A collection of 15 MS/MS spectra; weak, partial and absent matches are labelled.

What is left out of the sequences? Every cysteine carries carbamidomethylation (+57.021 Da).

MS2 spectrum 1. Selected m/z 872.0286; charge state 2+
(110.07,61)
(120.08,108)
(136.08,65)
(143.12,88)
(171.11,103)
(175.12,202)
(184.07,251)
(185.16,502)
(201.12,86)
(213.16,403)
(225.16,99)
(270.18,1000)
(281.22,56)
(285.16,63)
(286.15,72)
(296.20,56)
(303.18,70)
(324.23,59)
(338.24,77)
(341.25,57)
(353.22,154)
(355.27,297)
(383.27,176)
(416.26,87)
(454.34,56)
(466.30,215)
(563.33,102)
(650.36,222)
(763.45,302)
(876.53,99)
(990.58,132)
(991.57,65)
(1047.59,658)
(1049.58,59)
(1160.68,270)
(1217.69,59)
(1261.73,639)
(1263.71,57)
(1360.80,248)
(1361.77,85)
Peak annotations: 270.18 = b3, 1047.59 = y9, 1261.73 = y11, 185.16 = a2, 213.16 = b2, 763.45 = y6, 355.27 = a4, 1160.68 = y10, 1360.80 = y12, 650.36 = y5, 175.12 = y1, 383.27 = b4, 990.58 = y8, 120.08 = imm. F, 171.11 = GL internal, 563.33 = y4, 876.53 = y7, 143.12 = GL-CO internal, 416.26 = y3, 201.12 = VT internal, 286.15 = y2-NH3, 303.18 = y2, 285.16 = LGN internal
Top hit: LVGLVTLGNILSFIQR
Reliability: 99%
Elemental formula: C81H139N21O21 | Precursor mass error: -1.6 ppm | Share of listed intensity explained: 79% | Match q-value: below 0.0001

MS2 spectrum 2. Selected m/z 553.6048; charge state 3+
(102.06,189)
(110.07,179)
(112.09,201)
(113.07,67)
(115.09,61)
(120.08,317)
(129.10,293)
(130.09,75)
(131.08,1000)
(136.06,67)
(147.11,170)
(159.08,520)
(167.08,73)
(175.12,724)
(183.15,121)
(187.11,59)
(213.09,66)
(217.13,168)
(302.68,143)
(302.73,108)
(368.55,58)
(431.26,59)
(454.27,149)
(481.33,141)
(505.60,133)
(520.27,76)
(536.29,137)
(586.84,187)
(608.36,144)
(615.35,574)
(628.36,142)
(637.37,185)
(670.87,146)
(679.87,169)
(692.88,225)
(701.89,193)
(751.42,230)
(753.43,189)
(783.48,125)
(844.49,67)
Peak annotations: 131.08 = a2, 175.12 = y1, 159.08 = b2, 751.42 = y7, 112.09 = imm. R-NH3, 701.89 = y13-H3PO4 2+, 102.06 = imm. E, 586.84 = y11-H3PO4 2+, 637.37 = y12-H3PO4 2+, 110.07 = imm. H, 454.27 = y8 2+
Top hit: SAETS[Phospho]PVRPALGHTR
Reliability: 90%
Elemental formula: C66H112N23O25P | Precursor mass error: -0.7 ppm | Share of listed intensity explained: 47%

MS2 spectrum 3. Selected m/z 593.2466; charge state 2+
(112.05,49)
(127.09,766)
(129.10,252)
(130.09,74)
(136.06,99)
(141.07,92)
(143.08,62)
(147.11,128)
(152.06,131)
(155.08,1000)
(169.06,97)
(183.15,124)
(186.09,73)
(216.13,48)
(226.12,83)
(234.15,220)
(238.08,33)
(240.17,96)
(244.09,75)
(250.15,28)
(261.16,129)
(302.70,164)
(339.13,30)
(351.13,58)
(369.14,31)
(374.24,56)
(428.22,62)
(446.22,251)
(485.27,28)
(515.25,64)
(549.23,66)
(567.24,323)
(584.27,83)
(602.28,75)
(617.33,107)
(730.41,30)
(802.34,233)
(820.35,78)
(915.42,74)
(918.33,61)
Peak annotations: 155.08 = b2, 127.09 = a2, 129.10 = y1-H2O, 446.22 = y4, 234.15 = y2, 147.11 = y1, 240.17 = a3, 820.35 = y8-H3PO4, 602.28 = y6-H3PO4, 130.09 = y1-NH3, 515.25 = y5-H3PO4, 428.22 = y4-H2O, 918.33 = y8, 216.13 = y2-H2O, 250.15 = b3-H2O
Top hit: GPISMSS[Phospho]PDSK
Reliability: 90%
Other possibilities: GPISMS[Phospho]SPDSK, probability 5%
Same sequence; the site is what is uncertain.
Elemental formula: C45H77N12O21PS | Precursor mass error: +0.2 ppm | Share of listed intensity explained: 58%

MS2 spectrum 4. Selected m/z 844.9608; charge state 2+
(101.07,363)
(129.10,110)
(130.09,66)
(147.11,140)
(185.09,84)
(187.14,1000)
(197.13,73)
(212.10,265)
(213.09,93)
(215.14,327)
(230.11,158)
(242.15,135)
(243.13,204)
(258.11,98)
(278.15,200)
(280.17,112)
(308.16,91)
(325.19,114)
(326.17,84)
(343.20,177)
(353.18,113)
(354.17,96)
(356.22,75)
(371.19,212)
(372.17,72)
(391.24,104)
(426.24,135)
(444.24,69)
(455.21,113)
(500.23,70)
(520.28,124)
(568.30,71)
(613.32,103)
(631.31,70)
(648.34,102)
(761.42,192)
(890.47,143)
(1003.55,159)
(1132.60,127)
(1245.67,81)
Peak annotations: 187.14 = a2, 101.07 = imm. Q, 215.14 = b2, 212.10 = QT-H2O internal, 371.19 = ELQ internal, 243.13 = LE internal, 278.15 = y2, 761.42 = y6, 343.20 = b3, 1003.55 = y8, 230.11 = QT internal, 890.47 = y7, 147.11 = y1, 426.24 = b4-H2O, 242.15 = IQ internal, 1132.60 = y9, 520.28 = y4, 325.19 = b3-H2O, 353.18 = ELQ-H2O internal, 129.10 = y1-H2O, 391.24 = y3, 648.34 = y5, 258.11 = QE internal, 354.17 = ELE-H2O internal, 326.17 = b3-NH3, 1245.67 = y10, 356.22 = LEL internal, 197.13 = b2-H2O, 372.17 = ELE internal, 631.31 = y5-NH3, 500.23 = ELQE internal, 444.24 = b4, 130.09 = y1-NH3
Top hit: TIQTLELELQEIMK
Reliability: 99%
Elemental formula: C74H129N17O25S | Precursor mass error: +0.3 ppm | Share of listed intensity explained: 89% | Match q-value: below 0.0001

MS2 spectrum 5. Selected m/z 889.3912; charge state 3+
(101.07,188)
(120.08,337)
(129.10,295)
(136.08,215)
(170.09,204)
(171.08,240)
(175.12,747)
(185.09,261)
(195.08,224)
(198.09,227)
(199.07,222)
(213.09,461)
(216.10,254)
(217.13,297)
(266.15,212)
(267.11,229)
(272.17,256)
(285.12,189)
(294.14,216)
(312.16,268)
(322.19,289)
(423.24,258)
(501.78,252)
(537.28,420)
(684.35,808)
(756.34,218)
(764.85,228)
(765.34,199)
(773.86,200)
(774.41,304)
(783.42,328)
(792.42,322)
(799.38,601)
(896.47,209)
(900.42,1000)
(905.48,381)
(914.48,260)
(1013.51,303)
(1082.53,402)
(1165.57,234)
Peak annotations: 684.35 = y11 2+, 175.12 = y1, 272.17 = y2, 1165.57 = y9, 199.07 = b2-H3PO4, 136.08 = imm. Y
Top hit: T[Phospho]DNYVEWVDPTTNTRT[Phospho]LIDPR
Reliability: 15%
Other possibilities: T[Phospho]DNYVEWVDPT[Phospho]TNTRTLIDPR, probability 10%; T[Phospho]DNYVEWVDPTTNT[Phospho]RTLIDPR, probability 10%; T[Phospho]DNYVEWVDPTT[Phospho]NTRTLIDPR, probability 5%
Same sequence; the site is what is uncertain.

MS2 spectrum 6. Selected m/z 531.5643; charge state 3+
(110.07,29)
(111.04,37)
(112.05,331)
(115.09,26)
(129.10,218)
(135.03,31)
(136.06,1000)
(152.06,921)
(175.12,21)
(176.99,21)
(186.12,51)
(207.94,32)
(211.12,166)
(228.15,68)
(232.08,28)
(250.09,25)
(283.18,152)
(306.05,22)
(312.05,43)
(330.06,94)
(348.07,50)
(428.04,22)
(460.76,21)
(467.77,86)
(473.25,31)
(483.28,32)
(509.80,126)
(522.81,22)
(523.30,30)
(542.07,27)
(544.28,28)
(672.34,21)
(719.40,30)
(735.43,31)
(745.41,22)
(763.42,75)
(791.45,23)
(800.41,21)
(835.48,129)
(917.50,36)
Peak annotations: 473.25 = y5, 110.07 = imm. H, 544.28 = y6, 672.34 = y7, 800.41 = y8, 175.12 = y1
Top hit: ASGS[Phospho]VSSHQQAGGPSR
Reliability: 45%
Other possibilities: ASGSVS[Phospho]SHQQAGGPSR, probability 20%; AS[Phospho]GSVSSHQQAGGPSR, probability 15%; ASGSVSS[Phospho]HQQAGGPSR, probability 10%
Same sequence; the site is what is uncertain.

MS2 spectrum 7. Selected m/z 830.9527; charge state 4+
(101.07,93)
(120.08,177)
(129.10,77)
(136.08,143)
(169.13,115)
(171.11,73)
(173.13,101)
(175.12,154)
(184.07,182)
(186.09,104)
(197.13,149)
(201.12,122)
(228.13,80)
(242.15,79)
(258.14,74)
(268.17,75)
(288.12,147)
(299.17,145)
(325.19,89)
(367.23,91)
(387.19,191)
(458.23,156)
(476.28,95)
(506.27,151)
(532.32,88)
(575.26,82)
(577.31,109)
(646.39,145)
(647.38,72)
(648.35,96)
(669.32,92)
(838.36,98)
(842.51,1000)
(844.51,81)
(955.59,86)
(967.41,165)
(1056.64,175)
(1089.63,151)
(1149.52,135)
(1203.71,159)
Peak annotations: 842.51 = y8, 120.08 = imm. F, 1056.64 = y10, 967.41 = b10, 1203.71 = y11, 175.12 = y1, 197.13 = PV internal, 646.39 = y6, 299.17 = LGQ internal, 1149.52 = b12-H2O, 201.12 = LS internal, 169.13 = PV-CO internal, 186.09 = GQ internal, 173.13 = LS-CO internal, 838.36 = b9, 476.28 = y4, 101.07 = imm. Q, 669.32 = b14 2+, 367.23 = PVAV internal, 955.59 = y9, 575.26 = b12-H2O 2+, 228.13 = GAV internal, 242.15 = QL internal, 268.17 = PVA internal, 258.14 = SLG internal, 171.11 = LG internal
Top hit: SDAHPSTAAELSLGAVAGALGQLFTIPVAVVTTR
Reliability: 90%
Elemental formula: C147H242N40O47 | Precursor mass error: +1.2 ppm | Share of listed intensity explained: 69% | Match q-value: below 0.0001

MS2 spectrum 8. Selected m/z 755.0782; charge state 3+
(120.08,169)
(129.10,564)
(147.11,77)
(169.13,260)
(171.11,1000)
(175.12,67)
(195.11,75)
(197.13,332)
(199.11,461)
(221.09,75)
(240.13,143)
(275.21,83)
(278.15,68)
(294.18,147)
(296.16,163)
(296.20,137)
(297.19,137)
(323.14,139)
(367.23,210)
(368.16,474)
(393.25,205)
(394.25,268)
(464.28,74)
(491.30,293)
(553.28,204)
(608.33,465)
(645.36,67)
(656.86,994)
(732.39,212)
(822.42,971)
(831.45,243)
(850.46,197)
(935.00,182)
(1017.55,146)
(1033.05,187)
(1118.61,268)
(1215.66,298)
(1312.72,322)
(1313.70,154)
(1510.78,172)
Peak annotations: 171.11 = a2, 656.86 = y13 2+, 822.42 = y8, 608.33 = y12 2+, 199.11 = b2, 197.13 = PV internal, 1312.72 = y13, 1215.66 = y12, 491.30 = PPPAK internal, 394.25 = PPAK internal, 1118.61 = y11, 169.13 = PV-CO internal, 367.23 = PVVA internal, 393.25 = PPVV internal, 553.28 = y5, 850.46 = b9, 1033.05 = y21 2+, 935.00 = y19 2+, 296.16 = b3, 1313.70 = b14, 294.18 = PPV internal, 297.19 = PAK internal, 296.20 = PVV internal, 195.11 = PP internal, 464.28 = PPVVA internal, 278.15 = b3-H2O, 175.12 = y1
Top hit: TPPVVASTPTPPPAKPTAPSHGR
Reliability: 99%
Elemental formula: C101H163N29O30 | Precursor mass error: +0.3 ppm | Share of listed intensity explained: 76% | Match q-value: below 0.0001

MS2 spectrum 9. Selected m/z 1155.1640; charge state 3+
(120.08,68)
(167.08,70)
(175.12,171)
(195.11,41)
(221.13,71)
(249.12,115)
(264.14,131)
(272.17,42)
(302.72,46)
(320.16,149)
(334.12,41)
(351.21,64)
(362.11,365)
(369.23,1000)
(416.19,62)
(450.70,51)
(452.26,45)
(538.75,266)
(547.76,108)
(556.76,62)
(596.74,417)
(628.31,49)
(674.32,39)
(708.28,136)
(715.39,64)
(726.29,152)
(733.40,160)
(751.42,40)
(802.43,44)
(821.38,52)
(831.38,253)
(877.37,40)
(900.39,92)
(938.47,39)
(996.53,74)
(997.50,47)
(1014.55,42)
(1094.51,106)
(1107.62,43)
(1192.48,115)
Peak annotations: 369.23 = y3, 596.74 = y10 2+, 362.11 = PPS[Phospho] internal, 831.38 = y7, 175.12 = y1, 733.40 = y7-H3PO4, 320.16 = b3, 1192.48 = y10, 249.12 = b2, 547.76 = y10-H3PO4 2+, 1094.51 = y10-H3PO4, 900.39 = y8-H3PO4, 221.13 = a2, 120.08 = imm. F, 351.21 = y3-H2O, 416.19 = y7 2+, 821.38 = b8-H2O, 450.70 = y8-H3PO4 2+, 452.26 = y4-H3PO4, 272.17 = y2, 195.11 = PP internal, 674.32 = b7-H2O, 938.47 = b9
Top hit: TFALSDGFVGTDPSPSSCSSSALPPS[Phospho]PPST[Phospho]PPR
Reliability: 80%
Other possibilities: TFALSDGFVGTDPSPSSCSSSALPPS[Phospho]PPS[Phospho]TPPR, probability 5%
Same sequence; the site is what is uncertain.

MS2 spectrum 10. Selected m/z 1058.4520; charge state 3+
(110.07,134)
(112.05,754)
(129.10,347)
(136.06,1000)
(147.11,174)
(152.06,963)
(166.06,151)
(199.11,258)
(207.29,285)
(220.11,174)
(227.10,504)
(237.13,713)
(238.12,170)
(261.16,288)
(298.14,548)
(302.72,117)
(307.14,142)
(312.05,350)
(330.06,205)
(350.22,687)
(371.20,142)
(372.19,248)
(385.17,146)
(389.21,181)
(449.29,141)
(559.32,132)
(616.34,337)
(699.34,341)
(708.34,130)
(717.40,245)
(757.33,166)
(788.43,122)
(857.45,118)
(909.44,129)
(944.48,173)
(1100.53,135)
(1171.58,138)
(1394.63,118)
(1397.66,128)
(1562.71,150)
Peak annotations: 237.13 = b2, 350.22 = b3, 298.14 = APE internal, 129.10 = y1-H2O, 616.34 = y6, 261.16 = y2, 372.19 = y3-NH3, 717.40 = y7, 389.21 = y3, 147.11 = y1, 944.48 = y10-H3PO4, 757.33 = y15 2+, 1562.71 = b17-H3PO4, 385.17 = PEAS internal, 371.20 = y3-H2O, 449.29 = b4, 110.07 = imm. H, 559.32 = y5, 708.34 = y15-H3PO4 2+, 909.44 = b9, 788.43 = y8, 857.45 = y9-H3PO4, 1394.63 = b15-H3PO4
Top hit: VHLVGDSNSNSGSAS[Phospho]PAPEASSSS[Phospho]ATGGIQNK
Reliability: 40%
Other possibilities: VHLVGDSNSNSGSAS[Phospho]PAPEASSS[Phospho]SATGGIQNK, probability 10%; VHLVGDSNSNS[Phospho]GSASPAPEASSSS[Phospho]ATGGIQNK, probability 10%; VHLVGDSNSNSGS[Phospho]ASPAPEASSSS[Phospho]ATGGIQNK, probability 5%
Same sequence; the site is what is uncertain.

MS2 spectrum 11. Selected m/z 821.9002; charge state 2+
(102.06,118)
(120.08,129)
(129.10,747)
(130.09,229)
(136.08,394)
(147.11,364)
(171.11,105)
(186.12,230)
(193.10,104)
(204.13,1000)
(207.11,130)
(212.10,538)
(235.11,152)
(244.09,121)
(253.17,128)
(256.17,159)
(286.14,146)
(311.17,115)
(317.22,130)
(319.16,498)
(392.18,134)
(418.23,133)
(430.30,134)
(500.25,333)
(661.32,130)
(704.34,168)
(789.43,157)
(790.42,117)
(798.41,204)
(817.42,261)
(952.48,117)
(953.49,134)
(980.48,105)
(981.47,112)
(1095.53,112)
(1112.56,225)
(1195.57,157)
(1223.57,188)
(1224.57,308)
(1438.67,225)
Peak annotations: 129.10 = y1-H2O, 136.08 = imm. Y, 147.11 = y1, 130.09 = y1-NH3, 1112.56 = y11, 798.41 = y7, 120.08 = imm. F, 1095.53 = y11-NH3, 193.10 = a2
Top hit: GYPNVGGSITSTTFNK
Reliability: 60%

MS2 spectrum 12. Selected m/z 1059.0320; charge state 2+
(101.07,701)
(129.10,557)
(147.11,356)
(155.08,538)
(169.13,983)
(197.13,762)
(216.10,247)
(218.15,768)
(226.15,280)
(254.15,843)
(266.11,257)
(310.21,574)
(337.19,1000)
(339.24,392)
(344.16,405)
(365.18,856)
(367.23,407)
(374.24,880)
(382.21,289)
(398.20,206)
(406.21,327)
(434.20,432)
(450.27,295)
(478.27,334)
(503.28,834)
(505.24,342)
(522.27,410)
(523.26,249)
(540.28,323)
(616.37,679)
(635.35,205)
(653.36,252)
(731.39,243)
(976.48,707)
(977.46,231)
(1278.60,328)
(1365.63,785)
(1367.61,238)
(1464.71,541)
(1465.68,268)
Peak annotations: 169.13 = PV-CO internal, 374.24 = y4, 254.15 = GPV internal, 503.28 = y5, 1365.63 = y14, 218.15 = y2, 197.13 = PV internal, 976.48 = y10, 101.07 = imm. Q, 616.37 = y6, 310.21 = PVI internal, 129.10 = y1-H2O, 1464.71 = y15, 155.08 = GP internal, 522.27 = b6-H2O, 367.23 = GPVI internal, 344.16 = b4, 147.11 = y1, 1278.60 = y13, 540.28 = b6, 382.21 = QGPV internal, 653.36 = b7, 523.26 = b6-NH3, 216.10 = SQ internal, 731.39 = y7, 635.35 = b7-H2O
Top hit: ASQGPVIVSSSQGGMDIEGVAK
Reliability: 99%
Elemental formula: C88H149N25O33S | Precursor mass error: +1.1 ppm | Share of listed intensity explained: 72% | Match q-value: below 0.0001

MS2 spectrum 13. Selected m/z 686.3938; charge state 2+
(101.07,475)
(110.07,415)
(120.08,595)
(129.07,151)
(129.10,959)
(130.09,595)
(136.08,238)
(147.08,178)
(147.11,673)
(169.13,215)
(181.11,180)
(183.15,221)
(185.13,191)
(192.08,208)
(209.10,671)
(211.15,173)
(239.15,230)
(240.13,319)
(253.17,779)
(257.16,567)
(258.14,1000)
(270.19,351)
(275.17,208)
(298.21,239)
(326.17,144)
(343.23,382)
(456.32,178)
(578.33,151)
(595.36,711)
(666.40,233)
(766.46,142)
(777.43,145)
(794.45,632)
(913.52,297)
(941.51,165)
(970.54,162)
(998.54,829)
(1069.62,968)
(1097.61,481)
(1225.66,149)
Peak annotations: 258.14 = y2-NH3, 1069.62 = a10, 129.10 = y1-H2O, 998.54 = b9, 253.17 = b2-NH3, 595.36 = b5, 147.11 = y1, 794.45 = b7, 120.08 = imm. F, 130.09 = y1-NH3, 257.16 = y2-H2O, 1097.61 = b10, 101.07 = imm. Q, 270.19 = b2, 913.52 = a8, 666.40 = b6, 183.15 = PL-CO internal, 275.17 = y2, 211.15 = PL internal, 941.51 = b8, 970.54 = a9, 578.33 = y5, 777.43 = y7, 326.17 = PLD internal, 766.46 = a7
Top hit: LRPLDAQFGVQK
Reliability: 99%
Elemental formula: C62H102N18O17 | Precursor mass error: +4.4 ppm | Share of listed intensity explained: 75% | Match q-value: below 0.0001

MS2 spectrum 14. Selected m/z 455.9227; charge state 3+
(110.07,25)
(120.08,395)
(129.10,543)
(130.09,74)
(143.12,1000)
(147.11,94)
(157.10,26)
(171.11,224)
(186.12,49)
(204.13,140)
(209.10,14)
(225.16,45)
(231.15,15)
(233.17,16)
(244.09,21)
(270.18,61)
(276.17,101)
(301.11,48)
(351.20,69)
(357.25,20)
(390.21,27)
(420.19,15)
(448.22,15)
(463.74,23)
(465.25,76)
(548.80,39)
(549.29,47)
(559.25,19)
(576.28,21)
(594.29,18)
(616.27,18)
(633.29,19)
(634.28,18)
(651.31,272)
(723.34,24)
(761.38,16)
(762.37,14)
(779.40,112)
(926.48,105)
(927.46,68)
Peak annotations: 143.12 = a2, 129.10 = y1-H2O, 120.08 = imm. F, 651.31 = y6, 171.11 = b2, 204.13 = y2, 779.40 = y7, 926.48 = y8, 276.17 = FK internal, 147.11 = y1, 465.25 = y4, 130.09 = y1-NH3, 351.20 = y3, 270.18 = b3, 186.12 = y2-H2O, 301.11 = GEN internal, 549.29 = y10 2+ M+1, 548.80 = y10 2+, 390.21 = y7 2+, 157.10 = VG internal, 463.74 = y8 2+, 244.09 = EN internal, 576.28 = y5-H2O, 633.29 = y6-H2O, 634.28 = y6-NH3, 594.29 = y5, 448.22 = y4-NH3, 762.37 = y7-NH3
Top hit: GLVGIFKGENFGK
Reliability: 99%
Elemental formula: C64H100N16O17 | Precursor mass error: +0.8 ppm | Share of listed intensity explained: 93% | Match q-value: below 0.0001

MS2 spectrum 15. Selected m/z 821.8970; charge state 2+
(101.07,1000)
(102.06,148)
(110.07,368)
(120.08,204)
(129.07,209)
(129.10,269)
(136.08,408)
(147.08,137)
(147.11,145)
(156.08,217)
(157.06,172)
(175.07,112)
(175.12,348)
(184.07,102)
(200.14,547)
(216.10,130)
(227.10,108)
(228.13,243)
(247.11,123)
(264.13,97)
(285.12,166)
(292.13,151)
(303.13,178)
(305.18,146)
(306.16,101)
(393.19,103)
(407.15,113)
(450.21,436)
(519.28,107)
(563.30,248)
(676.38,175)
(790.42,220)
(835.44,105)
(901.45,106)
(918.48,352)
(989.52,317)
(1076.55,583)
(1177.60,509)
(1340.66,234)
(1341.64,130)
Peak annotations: 101.07 = imm. Q, 1076.55 = y10, 200.14 = NL-CO internal, 1177.60 = y11, 450.21 = y4, 136.08 = imm. Y, 918.48 = y8, 175.12 = y1, 989.52 = y9, 563.30 = y5, 228.13 = NL internal, 1340.66 = y12, 790.42 = y7, 303.13 = b3, 676.38 = y6, 157.06 = b2-H2O, 285.12 = b3-H2O, 292.13 = QY internal, 147.08 = a2, 216.10 = SQ internal, 175.07 = b2, 901.45 = y8-NH3, 393.19 = y3, 306.16 = y2, 264.13 = QY-CO internal
Top hit: SSQYTSAQNLLGSMR
Reliability: 99%
Elemental formula: C67H111N21O25S | Precursor mass error: +0.8 ppm | Share of listed intensity explained: 74% | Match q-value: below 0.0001

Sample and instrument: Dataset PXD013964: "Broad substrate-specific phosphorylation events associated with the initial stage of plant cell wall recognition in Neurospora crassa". Species sampled: Neurospora crassa. enzyme=trypsin. MS/MS acquired on Q Exactive.